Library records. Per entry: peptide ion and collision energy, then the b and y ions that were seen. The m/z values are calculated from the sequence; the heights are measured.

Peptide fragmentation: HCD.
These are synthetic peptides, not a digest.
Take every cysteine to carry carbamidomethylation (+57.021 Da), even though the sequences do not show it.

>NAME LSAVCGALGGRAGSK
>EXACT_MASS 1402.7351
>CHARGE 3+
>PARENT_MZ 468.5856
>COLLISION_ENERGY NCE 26
Product m/z	RelativeIntensity	annotation
147.113	11.7	y1
201.123	19.7	b2
272.160	3.8	b3
437.249	19.5	y10++
517.264	73.9	y11++
566.798	47.7	y12++
575.326	8.9	y6
602.317	81.7	y13++
632.347	17.6	y7
645.833	100.0	y14++
745.432	9.7	y8
873.490	8.5	y10
1033.521	3.7	y11
$$$$

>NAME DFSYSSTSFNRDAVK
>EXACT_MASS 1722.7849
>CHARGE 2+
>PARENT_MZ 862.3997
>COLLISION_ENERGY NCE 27
Product m/z	RelativeIntensity	annotation
147.113	88.5	y1
246.181	37.5	y2
263.103	45.6	b2
317.218	39.9	y3
350.135	78.6	b3
513.198	9.7	b4
588.346	12.8	y5
600.230	13.9	b5
606.304	38.2	y11++
687.836	49.2	y12++
702.389	22.4	y6
731.352	86.9	y13++
804.886	100.0	y14++
849.458	26.3	y7
936.490	39.5	y8
1037.537	54.4	y9
1124.569	60.3	y10
1211.601	79.2	y11
1374.665	29.3	y12
1407.581	24.4	b12
1461.697	22.0	y13
1478.618	35.1	b13
1577.687	37.5	b14
$$$$

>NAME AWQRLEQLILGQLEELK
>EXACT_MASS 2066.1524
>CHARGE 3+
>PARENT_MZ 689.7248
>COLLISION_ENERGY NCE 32
Product m/z	RelativeIntensity	annotation
147.113	6.7	y1
258.124	9.7	b2
389.239	7.1	y3
456.738	30.6	b7++
513.280	39.7	b8++
518.282	17.8	y4
542.283	5.9	b4
631.366	17.8	y5
655.367	8.1	b5
759.425	8.3	y6
784.410	24.3	b6
816.446	100.0	y7
912.469	53.7	b7
929.530	84.3	y8
998.565	9.8	y16++
1025.553	68.8	b8
1042.614	21.2	y9
1138.637	29.3	b9
$$$$

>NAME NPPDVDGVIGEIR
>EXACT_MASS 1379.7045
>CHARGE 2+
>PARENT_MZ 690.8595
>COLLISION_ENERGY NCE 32
Product m/z	RelativeIntensity	annotation
175.119	9.0	y1
212.103	14.0	b2
288.203	20.0	y2
309.156	3.9	b3
417.246	1.6	y3
474.267	15.3	y4
523.251	1.9	b5
585.312	21.6	y11++
587.351	21.0	y5
633.838	100.0	y12++
686.420	4.5	y6
743.441	38.9	y7
858.468	36.2	y8
957.536	20.7	y9
1072.563	19.9	y10
1169.616	83.8	y11
$$$$

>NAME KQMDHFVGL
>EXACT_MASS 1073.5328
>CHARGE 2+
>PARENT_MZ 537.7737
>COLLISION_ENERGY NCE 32
Product m/z	RelativeIntensity	annotation
132.102	17.2	y1
189.123	18.6	y2
288.192	6.7	y3
320.647	46.4	b5++
388.201	7.1	b3
394.181	44.3	b6++
443.716	13.6	b7++
472.226	5.3	b8++
503.228	9.4	b4
640.287	100.0	b5
787.356	34.7	b6
818.387	7.7	y7
886.424	7.1	b7
943.445	3.4	b8
946.445	4.2	y8
$$$$

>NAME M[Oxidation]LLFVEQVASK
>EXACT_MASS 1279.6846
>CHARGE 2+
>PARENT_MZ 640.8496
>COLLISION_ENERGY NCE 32
Product m/z	RelativeIntensity	annotation
147.113	13.8	y1
234.145	15.9	y2
261.127	83.5	b2
305.182	19.6	y3
374.211	88.6	b3
404.250	13.2	y4
521.279	7.0	b4
532.309	15.2	y5
620.348	3.3	b5
661.352	38.1	y6
749.390	2.0	b6
760.420	45.2	y7
877.449	2.0	b7
907.488	100.0	y8
1020.572	65.4	y9
1133.656	7.4	y10
$$$$

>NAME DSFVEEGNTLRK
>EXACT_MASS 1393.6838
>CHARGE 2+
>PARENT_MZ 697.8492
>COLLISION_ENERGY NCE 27
Product m/z	RelativeIntensity	annotation
147.113	8.6	y1
203.066	2.1	b2
303.214	6.3	y2
350.135	45.1	b3
409.230	2.3	y7++
416.298	2.5	y3
449.203	16.3	b4
473.751	10.7	y8++
517.346	8.6	y4
523.285	33.9	y9++
578.246	8.6	b5
596.820	26.4	y10++
631.389	2.7	y5
640.336	62.5	y11++
688.410	38.0	y6
817.453	41.9	y7
946.495	100.0	y8
1045.564	61.1	y9
1248.585	3.2	b11
$$$$

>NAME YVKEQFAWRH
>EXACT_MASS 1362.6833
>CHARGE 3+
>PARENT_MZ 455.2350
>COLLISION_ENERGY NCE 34
Product m/z	RelativeIntensity	annotation
156.077	100.0	y1
156.593	0.7	y2++
249.632	9.2	y3++
260.642	0.7	b4++
263.139	17.3	b2
285.151	16.9	y4++
312.178	26.6	y2
324.671	2.1	b5++
358.685	4.8	y5++
391.234	1.5	b3
422.714	1.3	y6++
487.236	3.3	y7++
498.257	59.9	y3
520.277	7.9	b4
551.283	36.0	y8++
569.294	53.3	y4
600.817	11.0	y9++
604.814	0.3	b9++
648.335	7.0	b5
716.363	25.5	y5
795.404	1.6	b6
844.421	21.0	y6
973.464	30.6	y7
1101.559	0.8	y8
$$$$

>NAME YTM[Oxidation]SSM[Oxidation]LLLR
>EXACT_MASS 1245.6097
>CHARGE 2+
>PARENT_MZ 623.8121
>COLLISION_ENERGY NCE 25
Product m/z	RelativeIntensity	annotation
175.119	24.8	y1
265.118	45.7	b2
288.203	29.9	y2
401.287	17.8	y3
412.154	13.9	b3
491.757	100.0	y8++
499.186	8.2	b4
514.371	12.9	y4
542.280	94.5	y9++
586.218	1.8	b5
661.407	16.9	y5
733.253	2.0	b6
748.439	35.5	y6
835.471	99.0	y7
846.337	4.5	b7
959.421	5.6	b8
982.506	82.9	y8
1072.505	3.6	b9
1083.554	11.1	y9
$$$$

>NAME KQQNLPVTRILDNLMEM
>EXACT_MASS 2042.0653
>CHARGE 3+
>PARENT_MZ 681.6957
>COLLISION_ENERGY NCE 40
Product m/z	RelativeIntensity	annotation
150.058	100.0	y1
257.161	16.6	b2
279.101	11.7	y2
385.219	10.2	b3
455.261	8.8	b8++
499.262	10.0	b4
533.312	11.6	b9++
589.854	7.3	b10++
612.346	23.2	b5
646.396	10.5	b11++
703.909	42.7	b12++
760.931	92.6	b13++
817.473	21.1	b14++
909.515	36.5	b8
$$$$

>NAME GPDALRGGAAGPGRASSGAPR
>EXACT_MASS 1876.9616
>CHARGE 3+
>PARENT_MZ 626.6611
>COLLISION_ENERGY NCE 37
Product m/z	RelativeIntensity	annotation
155.081	19.2	b2
172.108	2.6	y3++
175.119	40.0	y1
270.108	34.2	b3
272.172	13.9	y2
341.146	22.3	b4
343.209	2.9	y3
400.230	11.2	y4
401.220	3.4	y8++
433.728	3.6	b10++
454.230	4.7	b5
478.257	8.2	y10++
487.262	17.8	y5
506.768	9.6	y11++
542.286	9.6	y12++
574.294	38.9	y6
577.805	4.8	y13++
606.316	17.6	y14++
610.331	13.7	b6
617.326	32.0	b14++
634.826	100.0	y15++
645.331	63.8	y7
667.352	3.0	b7
696.361	11.8	b16++
712.877	5.1	y16++
724.374	5.3	b8
739.877	4.4	b17++
768.387	32.5	b18++
795.411	18.8	b9
803.906	82.1	b19++
852.432	17.9	b20++
862.451	12.6	y19++
866.448	29.4	b10
923.469	49.7	b11
1077.544	5.4	b13
$$$$

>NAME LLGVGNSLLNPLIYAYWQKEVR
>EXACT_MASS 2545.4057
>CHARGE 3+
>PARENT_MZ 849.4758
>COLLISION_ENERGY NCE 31
Product m/z	RelativeIntensity	annotation
175.119	10.0	y1
227.175	61.3	b2
274.187	17.6	y2
284.197	100.0	b3
383.265	7.1	b4
403.230	7.7	y3
531.325	11.7	y4
621.817	10.0	y9++
641.362	10.4	b7
659.383	13.9	y5
678.359	8.5	y10++
783.427	56.1	y12++
840.449	42.8	y13++
845.463	15.2	y6
896.991	36.0	y14++
953.533	20.8	y15++
981.573	9.3	b10
997.049	20.5	y16++
1008.526	24.0	y7
1054.070	17.5	y17++
1079.563	24.3	y8
1082.581	60.1	y18++
1132.115	7.3	y19++
1160.626	39.5	y20++
1242.627	58.3	y9
1355.711	21.3	y10
1468.795	7.2	y11
1565.848	35.6	y12
1679.890	12.6	y13
$$$$

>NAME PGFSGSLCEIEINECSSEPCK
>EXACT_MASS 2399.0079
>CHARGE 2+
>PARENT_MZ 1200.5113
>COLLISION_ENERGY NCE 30
Product m/z	RelativeIntensity	annotation
147.113	3.4	y1
155.081	14.0	b2
302.150	14.4	b3
307.143	12.7	y2
404.196	100.0	y3
533.235	14.7	b6
533.239	14.7	y4
620.271	6.7	y5
707.303	8.0	y6
867.333	14.6	y7
935.393	17.8	b9
996.376	4.4	y8
1048.477	7.9	b10
1110.419	23.6	y9
1177.519	17.5	b11
1223.503	5.7	y10
1352.546	21.0	y11
1754.703	5.1	y14
$$$$

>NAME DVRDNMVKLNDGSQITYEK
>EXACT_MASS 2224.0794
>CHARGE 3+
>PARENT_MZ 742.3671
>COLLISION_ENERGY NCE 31
Product m/z	RelativeIntensity	annotation
147.113	30.2	y1
215.103	2.5	b2
276.155	21.0	y2
300.640	2.3	b5++
366.161	2.0	b6++
371.204	6.4	b3
415.695	1.7	b7++
439.219	25.9	y3
479.742	1.4	b8++
486.231	8.4	b4
536.284	31.1	b9++
540.266	37.8	y4
593.306	13.5	b10++
600.274	17.8	b5
634.312	2.6	y11++
650.819	15.2	b11++
653.350	13.0	y5
679.330	3.7	b12++
698.359	17.7	y12++
722.846	3.8	b13++
731.314	53.4	b6
747.894	3.0	y13++
781.409	6.3	y6
786.875	13.4	b14++
830.383	100.0	b7
868.441	7.0	y7
870.435	1.5	y15++
893.941	4.4	b16++
925.463	28.6	y8
958.477	24.5	b8
975.473	2.0	b17++
1039.994	2.6	b18++
1040.490	19.9	y9
1071.562	4.0	b9
1154.532	30.3	y10
1267.616	14.9	y11
1300.631	1.4	b11
1395.711	5.2	y12
$$$$